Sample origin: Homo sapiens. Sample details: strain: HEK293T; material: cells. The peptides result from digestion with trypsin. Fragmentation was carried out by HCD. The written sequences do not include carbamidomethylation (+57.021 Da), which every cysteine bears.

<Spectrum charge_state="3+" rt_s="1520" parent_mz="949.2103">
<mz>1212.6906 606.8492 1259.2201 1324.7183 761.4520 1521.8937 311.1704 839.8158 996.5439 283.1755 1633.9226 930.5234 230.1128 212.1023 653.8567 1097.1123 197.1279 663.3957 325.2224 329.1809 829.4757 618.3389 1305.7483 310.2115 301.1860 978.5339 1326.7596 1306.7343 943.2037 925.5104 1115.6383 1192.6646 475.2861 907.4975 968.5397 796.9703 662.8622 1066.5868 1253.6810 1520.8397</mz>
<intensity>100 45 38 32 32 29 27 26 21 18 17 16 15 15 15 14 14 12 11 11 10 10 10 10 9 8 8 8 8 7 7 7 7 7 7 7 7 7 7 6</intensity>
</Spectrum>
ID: AASVPVKGSLGQGTAPVLPGKTGPTVTQVK (fairly confident, 90%)
Formula: C126H217N35O39
Monoisotopic mass: 2844.6073 Da
Precursor error: +0.6 ppm
Explained intensity: 84%
Measured neutral mass: 2844.609 Da
Order not fixed by the main ion series: A1-S3, P5-K7, G8-L10, G11-T14, P16-V17, G20-K21, G23-V26, T27-K30
Assignments: 1212.69: y12; 606.85: y12^2; 1259.22: y26^2; 1324.72: b15; 761.45: y15^2; 1521.89: y15; 311.17: b4-18; 283.18: internal PGK; 1633.92: b18; 930.52: y9; 230.11: b3; 212.10: b3-18; 653.86: b15-18^2; 1097.11: y23^2; 197.13: internal VP; 663.40: y13^2; 325.22: internal PVK; 329.18: b4; 829.48: y8; 618.34: b14-18^2; 310.21: internal PVL; 301.19: a4; 943.20: prec-18^3; 1115.64: y11; 475.29: y4; 968.54: y20^2; 796.97: y16^2; 662.86: b15^2; 1253.68: b14; 1520.84: b17